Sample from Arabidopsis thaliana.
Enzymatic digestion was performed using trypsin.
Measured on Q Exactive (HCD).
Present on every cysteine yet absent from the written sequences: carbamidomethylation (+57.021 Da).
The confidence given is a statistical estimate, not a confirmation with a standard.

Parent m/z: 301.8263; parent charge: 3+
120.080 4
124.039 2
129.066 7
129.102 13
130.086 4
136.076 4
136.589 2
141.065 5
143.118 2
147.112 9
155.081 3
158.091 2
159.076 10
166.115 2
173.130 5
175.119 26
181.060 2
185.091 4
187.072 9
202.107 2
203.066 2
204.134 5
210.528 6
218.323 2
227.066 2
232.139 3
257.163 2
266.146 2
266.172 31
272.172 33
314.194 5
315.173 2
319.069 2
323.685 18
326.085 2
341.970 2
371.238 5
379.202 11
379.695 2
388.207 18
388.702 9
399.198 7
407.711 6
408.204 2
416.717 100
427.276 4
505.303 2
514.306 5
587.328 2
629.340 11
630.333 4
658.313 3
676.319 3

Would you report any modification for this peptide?
No, nothing to report.

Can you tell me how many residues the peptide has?
Peptide length = 8 residues.

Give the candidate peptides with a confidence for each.
AGEDSLRR
Match probability: 0.99
Lower-ranked matches: n/a

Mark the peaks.
129.066 → b_2
158.091 → y_1-NH3
159.076 → GE-CO internal
166.115 → y_2++
175.119 → y_1
187.072 → GE internal
203.066 → DS internal
257.163 → y_4-H2O++
266.172 → y_4++
314.194 → y_2-NH3
315.173 → y_5-NH3++
323.685 → y_5++
379.202 → y_6-H2O++
379.695 → y_6-NH3++
388.207 → y_6++
407.711 → y_7-H2O++
408.204 → y_7-NH3++
416.717 → y_7++
427.276 → y_3-NH3
514.306 → y_4-NH3
629.340 → y_5-NH3

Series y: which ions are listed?
y1, y2, y4, y5, y6 and y7.

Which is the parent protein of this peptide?
Protein HIGH CHLOROPHYLL FLUORESCENCE PHENOTYPE 173, chloroplastic (HCF173, Q8W4D6), residues 493 to 500; it is shared, with other genes numbering 3.